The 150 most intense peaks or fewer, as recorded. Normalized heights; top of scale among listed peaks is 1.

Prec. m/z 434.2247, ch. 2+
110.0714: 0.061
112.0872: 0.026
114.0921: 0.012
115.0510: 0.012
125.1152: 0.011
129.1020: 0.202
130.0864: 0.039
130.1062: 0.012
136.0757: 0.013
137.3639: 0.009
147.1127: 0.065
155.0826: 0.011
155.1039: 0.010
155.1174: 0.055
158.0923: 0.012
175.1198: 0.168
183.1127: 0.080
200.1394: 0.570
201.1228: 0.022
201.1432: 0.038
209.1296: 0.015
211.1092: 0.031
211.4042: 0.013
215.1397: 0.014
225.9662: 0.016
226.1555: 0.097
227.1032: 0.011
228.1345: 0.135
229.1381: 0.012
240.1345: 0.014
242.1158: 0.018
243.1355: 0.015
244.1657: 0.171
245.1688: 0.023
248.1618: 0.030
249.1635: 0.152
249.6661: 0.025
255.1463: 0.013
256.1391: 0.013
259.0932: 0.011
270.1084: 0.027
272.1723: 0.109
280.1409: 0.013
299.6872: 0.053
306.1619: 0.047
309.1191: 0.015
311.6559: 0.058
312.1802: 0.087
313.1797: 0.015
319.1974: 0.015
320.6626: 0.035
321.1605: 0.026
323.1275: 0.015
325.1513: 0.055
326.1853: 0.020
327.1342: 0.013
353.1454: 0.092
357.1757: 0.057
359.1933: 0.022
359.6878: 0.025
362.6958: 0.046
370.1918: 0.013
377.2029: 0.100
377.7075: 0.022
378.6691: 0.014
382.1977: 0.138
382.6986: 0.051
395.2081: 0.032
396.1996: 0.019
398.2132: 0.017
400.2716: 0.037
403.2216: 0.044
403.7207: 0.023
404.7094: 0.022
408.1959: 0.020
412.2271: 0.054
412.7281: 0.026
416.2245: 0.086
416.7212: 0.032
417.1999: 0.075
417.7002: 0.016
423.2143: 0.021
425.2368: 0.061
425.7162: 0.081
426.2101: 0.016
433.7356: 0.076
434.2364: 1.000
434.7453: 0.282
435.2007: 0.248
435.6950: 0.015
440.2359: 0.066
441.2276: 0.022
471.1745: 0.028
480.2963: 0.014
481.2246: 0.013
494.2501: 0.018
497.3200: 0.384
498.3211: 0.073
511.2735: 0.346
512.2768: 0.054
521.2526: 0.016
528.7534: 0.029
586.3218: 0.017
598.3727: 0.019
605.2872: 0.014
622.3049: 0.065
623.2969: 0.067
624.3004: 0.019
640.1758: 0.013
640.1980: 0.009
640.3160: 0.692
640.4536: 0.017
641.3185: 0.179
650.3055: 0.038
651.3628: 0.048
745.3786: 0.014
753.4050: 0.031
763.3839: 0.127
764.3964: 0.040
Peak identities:
- y1, 175.1198
- y2, 312.1802
- y3, 440.2359
- y4, 511.2735
- y4++, 256.1391
- y5, 640.3160
- y5++, 320.6626
- y6, 753.4050
- y6++, 377.2029
- b2, 228.1345
- b3, 357.1757
- y1-NH3, 158.0923
- y3-NH3, 423.2143
- y4-NH3, 494.2501
- y5-H2O, 622.3049
- y5-NH3, 623.2969
- y5-H2O++, 311.6559
- b2-NH3, 211.1092
- a2, 200.1394
- precursor-NH3++, 425.7162
- internal-LE-CO, 215.1397
- internal-LE, 243.1355
- imm(H), 110.0714
- imm(R-NH3), 112.0872
- a2 isotope, 201.1432
- b2 isotope, 229.1381
- y6++ isotope, 377.7075
- y4 isotope, 512.2768
- y5-NH3 isotope, 624.3004
- y5 isotope, 641.3185
ID: NLEAQHR
Match confidence: very strong
Chemical formula: C35H58N14O12
Calculated monoisotopic mass: 866.4359 Da
Error: -1.2 ppm
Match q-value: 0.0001
Observed mass: 866.435 Da

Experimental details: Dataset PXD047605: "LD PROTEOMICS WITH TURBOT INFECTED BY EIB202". The sample derives from Scophthalmus maximus. Experimental condition: material: liver lipid droplets; time: 48 hours post-injection; treatment: PBS injection (control). Proteins were subjected to digestion with trypsin. Instrument and fragmentation method: Q Exactive HF, HCD.